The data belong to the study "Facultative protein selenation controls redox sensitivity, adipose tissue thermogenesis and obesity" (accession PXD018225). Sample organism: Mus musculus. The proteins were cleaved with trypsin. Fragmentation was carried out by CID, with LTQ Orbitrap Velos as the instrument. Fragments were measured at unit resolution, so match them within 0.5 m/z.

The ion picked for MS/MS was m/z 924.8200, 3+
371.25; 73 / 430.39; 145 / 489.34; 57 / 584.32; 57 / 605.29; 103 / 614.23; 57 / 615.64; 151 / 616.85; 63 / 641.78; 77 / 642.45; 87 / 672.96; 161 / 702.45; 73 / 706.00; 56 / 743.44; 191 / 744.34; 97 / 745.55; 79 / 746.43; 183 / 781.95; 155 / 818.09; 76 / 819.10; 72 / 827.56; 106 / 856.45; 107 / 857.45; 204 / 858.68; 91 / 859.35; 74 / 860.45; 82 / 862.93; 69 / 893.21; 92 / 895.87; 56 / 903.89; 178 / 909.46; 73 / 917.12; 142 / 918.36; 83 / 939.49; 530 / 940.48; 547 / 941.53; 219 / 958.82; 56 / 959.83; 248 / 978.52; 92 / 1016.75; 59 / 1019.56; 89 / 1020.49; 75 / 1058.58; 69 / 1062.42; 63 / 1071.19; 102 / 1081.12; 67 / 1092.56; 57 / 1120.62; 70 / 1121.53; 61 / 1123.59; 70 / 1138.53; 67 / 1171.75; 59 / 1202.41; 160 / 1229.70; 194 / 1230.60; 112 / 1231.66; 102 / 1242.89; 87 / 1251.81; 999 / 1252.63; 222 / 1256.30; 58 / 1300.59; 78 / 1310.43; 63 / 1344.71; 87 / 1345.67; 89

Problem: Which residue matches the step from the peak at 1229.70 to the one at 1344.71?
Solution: The difference is 115.01, which corresponds to aspartate (D), residue mass 115.03.

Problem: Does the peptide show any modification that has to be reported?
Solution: Yes (a TMT 6/10/11-plex tag on the N-terminus).

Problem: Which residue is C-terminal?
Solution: Arginine [R].

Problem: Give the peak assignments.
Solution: 371.25 = y3, 430.39 = b2, 614.23 = y5, 615.64 = y10^2+, 642.45 = b4, 672.96 = y11^2+, 706.00 = b11-H2O^2+, 743.44 = y6 or b5, 856.45 = y7, 939.49 = b7, 1019.56 = y8, 1071.19 = b17-H2O^2+, 1123.59 = y19^2+, 1229.70 = y10, 1230.60 = y10 isotope, 1300.59 = b10, 1344.71 = y11, 1345.67 = y11 isotope

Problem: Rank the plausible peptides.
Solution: (tmt)-SIPDTPVPTYQDPLYLEDQVPR (prob. 99%)

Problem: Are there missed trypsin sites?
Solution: No missed cleavages.

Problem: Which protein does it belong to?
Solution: Receptor expression-enhancing protein 4 (Reep4, Q8K072), residues 158 to 179.

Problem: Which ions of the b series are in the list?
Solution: b2, b4, b7 and b10.

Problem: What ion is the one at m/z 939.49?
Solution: What appears at m/z 939.49 is b7, namely the first 7 residues (SIPDTPV), charge 1+.